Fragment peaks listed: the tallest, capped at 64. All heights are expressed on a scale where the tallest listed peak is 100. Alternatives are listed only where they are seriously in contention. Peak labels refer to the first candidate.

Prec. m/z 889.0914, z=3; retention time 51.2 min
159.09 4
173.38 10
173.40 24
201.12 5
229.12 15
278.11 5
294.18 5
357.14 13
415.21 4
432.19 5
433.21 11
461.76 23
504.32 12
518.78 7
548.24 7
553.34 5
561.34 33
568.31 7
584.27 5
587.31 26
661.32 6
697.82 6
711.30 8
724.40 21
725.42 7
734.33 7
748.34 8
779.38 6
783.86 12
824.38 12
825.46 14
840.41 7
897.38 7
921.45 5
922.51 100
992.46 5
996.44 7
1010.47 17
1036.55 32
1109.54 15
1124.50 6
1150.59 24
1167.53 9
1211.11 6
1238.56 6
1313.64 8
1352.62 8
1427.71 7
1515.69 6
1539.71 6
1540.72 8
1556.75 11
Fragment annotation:
y2+: 294.18
y4+: 504.32
y5+: 561.34
y6+: 724.40
y7+: 825.46
y8+: 922.51
y8++: 461.76
y9+: 1036.55
y9++: 518.78
y10+: 1150.59
y12+: 1427.71
y13+: 1556.75
y15++: 921.45
b2+: 229.12
b6+: 661.32
b7+: 824.38
b8+: 1010.47
b9+: 1109.54
b11+: 1352.62
b12+: 1515.69
y13-NH3+: 1539.71
b8-H2O+: 992.46
a2+: 201.12
internal-NY: 278.11
internal-DLGF: 433.21
W immonium: 159.09
y13-NH3+ M+1: 1540.72
Candidates, best first:
- IDLGFDYWVENYNNPTYGPLFK (99%)
PTMs: none | Precursor error: -0.5 ppm | Explained intensity: 66% | Backbone bonds with an ion: 15 of 21 | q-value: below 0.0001

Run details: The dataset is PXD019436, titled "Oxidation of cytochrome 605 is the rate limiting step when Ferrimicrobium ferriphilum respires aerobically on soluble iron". The specimen is from Ferrimicrobium acidiphilum DSM 19497. Conditions of this sample: run type: fraction series; strain: DSM 19497; material: cells; fraction: basic reverse phase fraction 03. Cleavage enzyme: trypsin. Spectra were acquired by HCD fragmentation; the instrument was Orbitrap Fusion.